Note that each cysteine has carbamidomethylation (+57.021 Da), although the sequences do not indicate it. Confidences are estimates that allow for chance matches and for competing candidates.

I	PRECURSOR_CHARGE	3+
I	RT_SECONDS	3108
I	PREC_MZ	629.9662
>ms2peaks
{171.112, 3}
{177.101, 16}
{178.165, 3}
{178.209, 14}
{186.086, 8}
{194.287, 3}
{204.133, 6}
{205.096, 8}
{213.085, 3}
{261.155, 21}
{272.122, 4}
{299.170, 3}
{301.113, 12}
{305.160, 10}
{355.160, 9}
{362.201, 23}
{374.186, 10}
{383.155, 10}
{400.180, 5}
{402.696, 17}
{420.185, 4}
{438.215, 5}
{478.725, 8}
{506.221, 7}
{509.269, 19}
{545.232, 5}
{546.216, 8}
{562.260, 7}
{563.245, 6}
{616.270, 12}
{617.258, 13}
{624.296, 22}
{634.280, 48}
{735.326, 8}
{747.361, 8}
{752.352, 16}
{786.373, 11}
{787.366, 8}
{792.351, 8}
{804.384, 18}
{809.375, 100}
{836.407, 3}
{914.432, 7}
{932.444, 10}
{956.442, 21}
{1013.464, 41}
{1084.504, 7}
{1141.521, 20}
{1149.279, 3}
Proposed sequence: QGDVYAIGAGFGQDFTGGK
ID confidence: near certain
Modifications: none | Formula: C84H122N22O28 | Calculated monoisotopic mass: 1886.8799 Da | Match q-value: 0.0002 | Organism: Mycolicibacterium smegmatis | Residues the ladder does not order: Q1-G2, G18-K19
Labelled peaks:
  171.11 IG internal
  177.10 GF-CO internal
  186.09 b2
  204.13 y2
  205.10 GF internal
  261.16 y3
  272.12 GDV internal
  299.17 IGAG internal
  301.11 b3
  362.20 y4
  383.16 b4-NH3
  400.18 b4
  478.73 y9++
  509.27 y5
  545.23 b5-H2O
  546.22 b5-NH3
  562.26 y12-H2O++
  563.25 b5
  616.27 b6-H2O
  617.26 b6-NH3
  624.30 y6
  634.28 b6
  735.33 y7-NH3
  747.36 b7
  752.35 y7
  786.37 b8-H2O
  792.35 y8-NH3
  804.38 b8
  809.38 y8
  914.43 b10-H2O
  932.44 b10
  956.44 y9
  1013.46 y10
  1084.50 y11
  1141.52 y12

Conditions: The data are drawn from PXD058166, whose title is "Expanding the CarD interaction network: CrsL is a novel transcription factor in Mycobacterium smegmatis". Sample: Mycolicibacterium smegmatis. Sample details: material: cells; genotype: wild type (untagged); time: stationary phase (24 h); medium: Middlebrook 7H9 with 0.2% glycerol and 0.05% Tween 80; extract: anti-FLAG immunoprecipitation eluate. Enzyme: trypsin. The mass spectrometer used was Orbitrap Fusion Lumos, with HCD as the fragmentation method.